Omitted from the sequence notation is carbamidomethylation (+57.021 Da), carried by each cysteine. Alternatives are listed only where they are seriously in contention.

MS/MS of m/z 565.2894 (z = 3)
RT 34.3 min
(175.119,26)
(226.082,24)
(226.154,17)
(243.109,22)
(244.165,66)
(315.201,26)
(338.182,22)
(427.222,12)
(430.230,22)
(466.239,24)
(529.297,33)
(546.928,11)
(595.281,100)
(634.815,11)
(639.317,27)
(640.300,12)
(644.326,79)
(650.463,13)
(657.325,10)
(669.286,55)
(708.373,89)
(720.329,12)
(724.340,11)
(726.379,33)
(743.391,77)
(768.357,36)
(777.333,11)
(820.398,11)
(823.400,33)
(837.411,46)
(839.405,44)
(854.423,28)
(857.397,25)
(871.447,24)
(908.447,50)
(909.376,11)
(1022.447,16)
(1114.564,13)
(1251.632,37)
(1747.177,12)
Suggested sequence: NQISHSGVQVDVDAPK (0.99)
Mods: none
Formula: C71H116N22O26
Theoretical neutral mass: 1692.8431 Da
Precursor mass error: +1.9 ppm
Precursor neutral mass: 1692.846 Da
Fragment annotation:
b2-NH3	226.082
y2-H2O	226.154
b2	243.109
y2	244.165
y3	315.201
b3-H2O	338.182
y8-H2O++	427.222
y4	430.230
int QISH	466.239
y5	529.297
y6	644.326
b7	724.340
y14++	726.379
y7	743.391
b8	823.400
y8-NH3	854.423
y8	871.447
y11	1114.564
y12	1251.632
Probable co-eluting peptide: YRPSSEHHNDNFSLSTIAEGSHPNK, 5+, precursor 565.67. Ions: y6 639.317, b6 720.329, y7 768.357, y8 839.405

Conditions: The sample was sourced from Carassius carassius. Brain tissue lysed, acetone-precipitated, reduced, alkylated and trypsin-digested; phosphopeptides enriched on TiO2; nano-LC C18 50 cm, 180 min gradient; Q Exactive data-dependent top-10 HCD, label-free quantitation. Conditions of this sample: material: brain; extract: phosphopeptides (TiO2 enrichment). Cleaved with trypsin. Note that the instrument was Q Exactive.